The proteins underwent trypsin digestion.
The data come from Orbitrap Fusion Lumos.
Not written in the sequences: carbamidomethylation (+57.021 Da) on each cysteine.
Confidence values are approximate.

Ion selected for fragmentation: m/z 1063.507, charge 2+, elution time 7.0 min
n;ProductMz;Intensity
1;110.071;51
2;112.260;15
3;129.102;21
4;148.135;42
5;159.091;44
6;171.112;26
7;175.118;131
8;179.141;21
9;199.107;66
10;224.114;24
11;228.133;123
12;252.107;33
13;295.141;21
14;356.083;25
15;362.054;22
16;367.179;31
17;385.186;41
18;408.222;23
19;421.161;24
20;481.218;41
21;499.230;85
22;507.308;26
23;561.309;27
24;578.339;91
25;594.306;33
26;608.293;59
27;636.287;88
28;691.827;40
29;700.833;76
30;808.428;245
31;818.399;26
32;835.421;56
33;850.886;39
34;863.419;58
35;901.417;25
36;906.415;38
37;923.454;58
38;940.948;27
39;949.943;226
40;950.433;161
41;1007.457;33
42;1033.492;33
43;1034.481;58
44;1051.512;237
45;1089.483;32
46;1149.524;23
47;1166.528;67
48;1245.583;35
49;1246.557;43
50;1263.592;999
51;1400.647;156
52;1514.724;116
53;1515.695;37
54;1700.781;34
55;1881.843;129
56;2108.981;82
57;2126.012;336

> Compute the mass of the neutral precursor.
The calculation (m/z − 1.00728) × 2 returns 2124.999 Da.

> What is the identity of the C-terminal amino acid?
Arginine, R.

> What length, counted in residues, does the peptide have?
Number of residues: 18.

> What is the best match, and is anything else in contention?
LNPTWNHPDQDTEAGFKR [very strong]

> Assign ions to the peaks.
175.118 → y1+ +R
507.308 → y4+ +GFK
578.339 → y5+ +A
808.428 → y7+ +TE
923.454 → y8+ +D
1051.512 → y9+ +Q
1166.528 → y10+ +D
1263.592 → y11+ +P
1400.647 → y12+ +H
700.833 → y12++
1514.724 → y13+ +N
1700.781 → y14+ +W
850.886 → y14++
901.417 → y15++ +T
949.943 → y16++ +P
228.133 → b2+ +LN
863.419 → b7+
561.309 → y5-NH3+
906.415 → y8-NH3+
1033.492 → y9-H2O+
1034.481 → y9-NH3+
1149.524 → y10-NH3+
1245.583 → y11-H2O+
1246.557 → y11-NH3+
691.827 → y12-H2O++
1881.843 → y16-NH3+
940.948 → y16-H2O++
408.222 → b4-H2O+
594.306 → b5-H2O+
835.421 → a7+
171.112 → int(PT-CO)
199.107 → int(PT)
224.114 → int(NH-CO)
252.107 → int(NH)
385.186 → int(PTW)
499.230 → int(NPTW)
636.287 → int(PTWNH)
110.071 → Imm-H
159.091 → Imm-W